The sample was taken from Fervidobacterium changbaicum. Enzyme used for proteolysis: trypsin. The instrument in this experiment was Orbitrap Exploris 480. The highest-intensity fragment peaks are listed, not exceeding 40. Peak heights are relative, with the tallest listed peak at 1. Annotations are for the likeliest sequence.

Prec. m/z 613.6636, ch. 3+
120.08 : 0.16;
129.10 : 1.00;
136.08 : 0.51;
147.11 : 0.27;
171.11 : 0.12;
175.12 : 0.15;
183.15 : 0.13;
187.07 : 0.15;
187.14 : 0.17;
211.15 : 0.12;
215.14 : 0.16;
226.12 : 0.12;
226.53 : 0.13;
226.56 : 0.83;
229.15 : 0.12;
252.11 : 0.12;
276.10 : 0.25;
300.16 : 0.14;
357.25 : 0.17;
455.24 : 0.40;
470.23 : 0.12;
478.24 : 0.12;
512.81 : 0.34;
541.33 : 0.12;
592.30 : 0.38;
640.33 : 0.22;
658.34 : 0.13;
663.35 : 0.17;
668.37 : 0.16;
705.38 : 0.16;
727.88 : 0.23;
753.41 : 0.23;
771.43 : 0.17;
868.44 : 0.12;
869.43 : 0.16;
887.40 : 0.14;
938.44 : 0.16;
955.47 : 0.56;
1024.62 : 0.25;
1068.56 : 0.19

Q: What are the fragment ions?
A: y1-H2O 129.10, imm. Y 136.08, y1 147.11, int. EGL 300.16, y4 455.24, b4-H2O 470.23, y8 2+ 478.24, y5 592.30, b6-H2O 640.33, b6 658.34, y6 705.38, b7-H2O 753.41, b7 771.43, y7 868.44, y8-NH3 938.44, y8 955.47, y9 1068.56

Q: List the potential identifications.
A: ETKEGLIISYIHHNGK - 0.99